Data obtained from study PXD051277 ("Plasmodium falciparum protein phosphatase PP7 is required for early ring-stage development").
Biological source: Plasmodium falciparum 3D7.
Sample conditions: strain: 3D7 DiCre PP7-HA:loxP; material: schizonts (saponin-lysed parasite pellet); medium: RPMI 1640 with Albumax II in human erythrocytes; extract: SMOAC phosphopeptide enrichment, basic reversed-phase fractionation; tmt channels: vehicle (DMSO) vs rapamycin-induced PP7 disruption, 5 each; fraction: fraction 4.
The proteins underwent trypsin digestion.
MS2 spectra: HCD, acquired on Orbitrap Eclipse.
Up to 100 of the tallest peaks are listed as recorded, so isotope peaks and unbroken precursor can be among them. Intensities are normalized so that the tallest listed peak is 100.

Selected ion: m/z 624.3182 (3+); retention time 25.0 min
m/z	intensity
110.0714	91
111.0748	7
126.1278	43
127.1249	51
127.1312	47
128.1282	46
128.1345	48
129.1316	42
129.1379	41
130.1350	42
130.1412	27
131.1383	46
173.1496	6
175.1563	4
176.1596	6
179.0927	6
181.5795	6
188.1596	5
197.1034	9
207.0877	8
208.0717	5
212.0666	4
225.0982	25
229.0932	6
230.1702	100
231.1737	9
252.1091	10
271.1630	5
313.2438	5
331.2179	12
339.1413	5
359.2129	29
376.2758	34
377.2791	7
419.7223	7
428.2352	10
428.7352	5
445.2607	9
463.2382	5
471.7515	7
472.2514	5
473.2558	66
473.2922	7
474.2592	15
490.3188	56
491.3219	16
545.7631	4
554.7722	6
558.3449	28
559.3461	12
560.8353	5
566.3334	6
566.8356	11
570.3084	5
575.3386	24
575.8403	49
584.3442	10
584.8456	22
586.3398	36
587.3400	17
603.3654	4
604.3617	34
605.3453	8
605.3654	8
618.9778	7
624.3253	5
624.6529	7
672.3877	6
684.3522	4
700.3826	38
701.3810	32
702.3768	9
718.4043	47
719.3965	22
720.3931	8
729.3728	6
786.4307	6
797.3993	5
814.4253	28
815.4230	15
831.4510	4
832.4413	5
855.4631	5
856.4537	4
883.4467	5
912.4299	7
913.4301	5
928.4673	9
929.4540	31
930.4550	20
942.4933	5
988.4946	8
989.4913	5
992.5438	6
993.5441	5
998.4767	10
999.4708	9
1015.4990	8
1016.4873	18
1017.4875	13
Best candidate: [+229.1629]-ENINNN[+0.9840]SHNNNK[+229.1629] 98%
Modified residues: a TMT 6/10/11-plex tag on the N-terminus, deamidation on N6 and a TMT 6/10/11-plex tag on K12
Elemental formula: C70[13C]8H125N23[15N]2O28
Precursor error: -0.4 ppm
Explained intensity: 81%
Cleavages seen: 11 of 11
From protein: Polyadenylate-binding protein-interacting protein 1, putative (PF3D7_1107300, Q8IIS9)
Residues: 1347-1358
Protein's organism: Plasmodium falciparum
Residues the ladder does not order: none
Fragment matches:
imm(H)	110.0714
imm(H) 13C	111.0748
reporter	126.1278
reporter	127.1249
reporter	127.1312
reporter	128.1282
reporter	128.1345
reporter	129.1316
reporter	129.1379
reporter	130.1350
reporter	130.1412
reporter	131.1383
SH-CO internal	197.1034
SH-H2O internal	207.0877
SH internal	225.0982
NN internal	229.0932
tag ion	230.1702
tag ion 13C	231.1737
HN internal	252.1091
a1	331.2179
SHN internal	339.1413
b1	359.2129
y1	376.2758
y1 13C	377.2791
y5-NH3^2	419.7223
y5^2	428.2352
y5^2 13C	428.7352
a2	445.2607
y6-NH3^2	463.2382
y6^2	471.7515
y6^2 13C	472.2514
b2	473.2558
y2-NH3	473.2922
b2 13C	474.2592
y2	490.3188
y2 13C	491.3219
a3	558.3449
a3 13C	559.3461
b3	586.3398
b3 13C	587.3400
y3	604.3617
y3 13C	605.3654
a4	672.3877
b4	700.3826
b4 13C	701.3810
y4	718.4043
a5	786.4307
b5-NH3	797.3993
b5	814.4253
b5 13C	815.4230
y5	855.4631
b6-NH3	912.4299
b6-NH3 13C	913.4301
b6	929.4540
b6 13C	930.4550
y6	942.4933
a7	988.4946
a7 13C	989.4913
b7-H2O	998.4767
b7	1016.4873
b7 13C	1017.4875